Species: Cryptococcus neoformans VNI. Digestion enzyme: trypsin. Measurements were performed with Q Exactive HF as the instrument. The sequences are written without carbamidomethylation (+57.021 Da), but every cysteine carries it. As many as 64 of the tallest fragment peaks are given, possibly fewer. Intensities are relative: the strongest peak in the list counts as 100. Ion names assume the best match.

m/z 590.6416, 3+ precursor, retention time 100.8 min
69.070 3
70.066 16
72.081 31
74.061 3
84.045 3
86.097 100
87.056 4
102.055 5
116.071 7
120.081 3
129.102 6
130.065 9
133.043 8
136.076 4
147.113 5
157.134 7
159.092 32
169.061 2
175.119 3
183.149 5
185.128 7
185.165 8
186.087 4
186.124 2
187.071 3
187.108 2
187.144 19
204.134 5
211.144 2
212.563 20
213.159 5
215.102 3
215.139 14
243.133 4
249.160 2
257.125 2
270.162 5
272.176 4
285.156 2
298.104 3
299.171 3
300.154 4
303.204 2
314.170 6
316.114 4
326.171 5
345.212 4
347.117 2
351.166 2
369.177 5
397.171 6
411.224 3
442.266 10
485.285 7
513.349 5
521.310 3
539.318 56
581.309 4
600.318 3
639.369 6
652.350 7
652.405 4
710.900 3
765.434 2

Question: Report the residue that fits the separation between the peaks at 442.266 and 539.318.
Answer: With a residue mass of 97.053, proline (P) matches the gap of 97.052.

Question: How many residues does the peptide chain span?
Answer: Residues: 16.

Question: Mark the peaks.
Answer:
mz,ion
147.113,y1 +K
74.061,y1^2
345.212,y3 +PT
442.266,y4 +P
539.318,y5 +P
270.162,y5^2
652.405,y6 +I
185.128,b2 +LA
299.171,b3 +N
600.318,b6 +MGI
129.102,y1-H2O
116.071,y2-NH3^2
521.310,y5-H2O
157.134,a2
183.149,int. IP-CO
186.087,int. AN
187.144,int. IT-CO
211.144,int. IP
215.139,int. IT
347.117,int. CW
70.066,Imm-P
86.097,Imm-L/I
87.056,Imm-N
133.043,Imm-C(cam)
159.092,Imm-W

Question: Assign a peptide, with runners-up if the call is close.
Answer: LANMGITACWIPPPTK (0.99)

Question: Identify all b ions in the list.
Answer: b2, b3 and b6.

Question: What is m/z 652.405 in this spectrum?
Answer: It is y6 at m/z 652.405: the last 6 residues (IPPPTK), charge 1+.

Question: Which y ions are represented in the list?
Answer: y1, y3, y4, y5 and y6.

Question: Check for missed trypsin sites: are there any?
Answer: Missed sites: 0.